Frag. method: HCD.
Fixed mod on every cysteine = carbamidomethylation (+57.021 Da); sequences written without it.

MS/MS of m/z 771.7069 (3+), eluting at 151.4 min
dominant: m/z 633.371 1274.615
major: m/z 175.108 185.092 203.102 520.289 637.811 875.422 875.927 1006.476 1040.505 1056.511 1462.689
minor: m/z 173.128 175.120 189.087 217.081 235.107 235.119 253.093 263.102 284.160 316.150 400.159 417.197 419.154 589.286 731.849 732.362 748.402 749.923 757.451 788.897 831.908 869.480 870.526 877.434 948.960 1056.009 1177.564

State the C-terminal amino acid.
R = arginine.

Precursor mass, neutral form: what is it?
2312.099 Da = 3 × (m/z − 1.00728).

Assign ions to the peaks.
{"175.108": "a2", "175.120": "y1", "185.092": "b2-H2O", "189.087": "ST internal", "203.102": "b2", "235.107": "FS internal", "235.119": "PH internal", "263.102": "DF internal", "284.160": "b3-H2O", "316.150": "TVD internal", "417.197": "b4", "520.289": "y4", "589.286": "y9^2", "633.371": "y5", "637.811": "y10^2", "731.849": "y12^2", "748.402": "y6", "831.908": "y14^2", "875.422": "y15^2", "875.927": "y15^2 13C", "877.434": "y7", "948.960": "y16^2", "1006.476": "y17^2", "1040.505": "y8", "1056.009": "y18^2", "1056.511": "y18^2 13C", "1177.564": "y9", "1274.615": "y10", "1462.689": "y12"}

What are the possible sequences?
TTVDFSSISTPHYEDIPFTR (prob. 0.99)